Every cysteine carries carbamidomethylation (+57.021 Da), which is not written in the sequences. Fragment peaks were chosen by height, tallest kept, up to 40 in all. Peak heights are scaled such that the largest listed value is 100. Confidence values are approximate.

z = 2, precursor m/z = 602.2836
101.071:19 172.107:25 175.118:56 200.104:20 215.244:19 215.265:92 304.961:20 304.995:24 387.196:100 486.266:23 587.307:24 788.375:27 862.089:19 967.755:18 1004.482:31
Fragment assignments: 175.118 -> y1 +R; 387.196 -> y3 +PD; 486.266 -> y4 +V; 587.307 -> y5 +T; 788.375 -> y7 +NS; 1004.482 -> y9 +TD; 200.104 -> b2 +QA; 101.071 -> a1; 172.107 -> a2
Leading candidate: QATDNSTVPDR (confidence 0.99)
Modifications: none | Formula: C47H78N16O21 | Intensity explained: 63% | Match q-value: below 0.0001 | Residues the ladder does not order: Q1-A2, T3-D4, N5-S6, P9-D10

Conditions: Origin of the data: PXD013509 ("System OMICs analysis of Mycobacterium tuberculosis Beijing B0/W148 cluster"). The sample was obtained from Mycobacterium tuberculosis. The sample: material: cells; medium: Middlebrook 7H9 with OADC; extract: whole-cell lysate, in-gel trypsin digest. Protein digestion was performed with trypsin. Instrument for these spectra: Q Exactive.